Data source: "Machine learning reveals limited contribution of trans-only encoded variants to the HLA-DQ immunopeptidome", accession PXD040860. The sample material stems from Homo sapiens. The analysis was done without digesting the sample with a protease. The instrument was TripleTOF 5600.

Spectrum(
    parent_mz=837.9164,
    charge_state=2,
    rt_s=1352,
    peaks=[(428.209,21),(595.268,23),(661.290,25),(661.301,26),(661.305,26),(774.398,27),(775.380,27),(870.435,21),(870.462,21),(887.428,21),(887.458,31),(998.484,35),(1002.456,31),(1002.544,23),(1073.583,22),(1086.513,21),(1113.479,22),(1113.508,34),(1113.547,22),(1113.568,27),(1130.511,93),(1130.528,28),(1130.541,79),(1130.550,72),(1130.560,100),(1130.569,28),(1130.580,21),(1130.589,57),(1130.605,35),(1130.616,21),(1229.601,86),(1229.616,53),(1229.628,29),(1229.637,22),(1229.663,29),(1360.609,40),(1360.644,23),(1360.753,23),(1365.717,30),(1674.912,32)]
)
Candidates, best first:
#1 GVGTMVGADILAGREDN (probable, 90%)
Modified residues: none; Monoisotopic mass: 1673.8043 Da; Error: +8.3 ppm; Intensity explained: 19%; From protein: Solute carrier family 35 member F2 (SLC35F2, Q8IXU6); Location: 174-190; Residues whose order the peaks leave open: G1-T4, G7-D9, A12-N17
Peak identities:
m/z 661.29: y(6)+
m/z 870.44: y(8)-NH3+
m/z 887.46: y(8)+
m/z 1113.51: y(11)-NH3+
m/z 1130.54: y(11)+
m/z 1229.62: y(12)+
m/z 1360.64: y(13)+